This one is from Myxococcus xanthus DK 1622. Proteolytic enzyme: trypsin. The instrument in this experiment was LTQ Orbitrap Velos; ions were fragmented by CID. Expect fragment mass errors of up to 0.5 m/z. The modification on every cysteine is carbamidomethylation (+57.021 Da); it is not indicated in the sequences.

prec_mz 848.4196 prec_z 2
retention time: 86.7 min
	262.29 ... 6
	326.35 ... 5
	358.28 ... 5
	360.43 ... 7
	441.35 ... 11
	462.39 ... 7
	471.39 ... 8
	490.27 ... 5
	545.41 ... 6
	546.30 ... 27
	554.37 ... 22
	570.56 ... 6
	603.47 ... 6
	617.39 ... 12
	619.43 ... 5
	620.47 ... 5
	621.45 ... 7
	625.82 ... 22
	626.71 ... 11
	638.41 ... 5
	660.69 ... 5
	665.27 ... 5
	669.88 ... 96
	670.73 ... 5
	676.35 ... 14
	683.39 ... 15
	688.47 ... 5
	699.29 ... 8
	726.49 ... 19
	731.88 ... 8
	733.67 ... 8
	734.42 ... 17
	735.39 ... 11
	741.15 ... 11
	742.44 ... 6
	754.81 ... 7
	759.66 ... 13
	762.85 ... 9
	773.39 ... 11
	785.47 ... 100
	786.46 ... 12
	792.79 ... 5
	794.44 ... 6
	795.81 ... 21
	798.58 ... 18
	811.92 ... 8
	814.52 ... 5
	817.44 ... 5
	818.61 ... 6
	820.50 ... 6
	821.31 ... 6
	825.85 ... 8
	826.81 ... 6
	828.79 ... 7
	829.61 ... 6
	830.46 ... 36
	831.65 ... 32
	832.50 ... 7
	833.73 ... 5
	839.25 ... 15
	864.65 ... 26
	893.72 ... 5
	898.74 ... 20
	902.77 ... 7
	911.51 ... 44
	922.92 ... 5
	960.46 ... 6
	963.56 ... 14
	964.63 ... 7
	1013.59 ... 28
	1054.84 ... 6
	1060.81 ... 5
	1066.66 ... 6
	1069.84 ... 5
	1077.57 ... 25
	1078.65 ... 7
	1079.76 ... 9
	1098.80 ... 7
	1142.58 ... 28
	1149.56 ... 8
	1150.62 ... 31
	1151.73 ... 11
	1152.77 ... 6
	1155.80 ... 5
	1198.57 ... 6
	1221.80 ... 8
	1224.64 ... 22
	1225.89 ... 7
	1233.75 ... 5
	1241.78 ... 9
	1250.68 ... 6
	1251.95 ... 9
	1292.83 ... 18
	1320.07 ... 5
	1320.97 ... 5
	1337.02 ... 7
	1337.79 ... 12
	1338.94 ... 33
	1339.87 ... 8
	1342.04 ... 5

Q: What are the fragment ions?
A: 546.30 y_4, 617.39 y_5, 688.47 y_6, 785.47 y_7, 1013.59 y_9, 1142.58 y_10, 1241.78 y_11, 621.45 y_11(2+), 1338.94 y_12, 669.88 y_12(2+), 726.49 y_13(2+), 358.28 b_3, 554.37 b_5, 683.39 b_6, 911.51 b_8, 1150.62 b_11, 1224.64 y_11-NH3, 786.46 y_7 13C, 1151.73 b_11 13C, 1339.87 y_12 13C

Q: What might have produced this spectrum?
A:
* DELPVEDLPAAWNAR 99%

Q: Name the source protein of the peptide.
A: Metal-dependent carboxypeptidase (MXAN_5988, Q1CZQ0), residues 371 to 385.

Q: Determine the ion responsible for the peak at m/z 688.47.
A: That peak, m/z 688.47, is y_6: the last 6 residues (AAWNAR), charge 1+.

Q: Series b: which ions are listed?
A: b3, b5, b6, b8 and b11.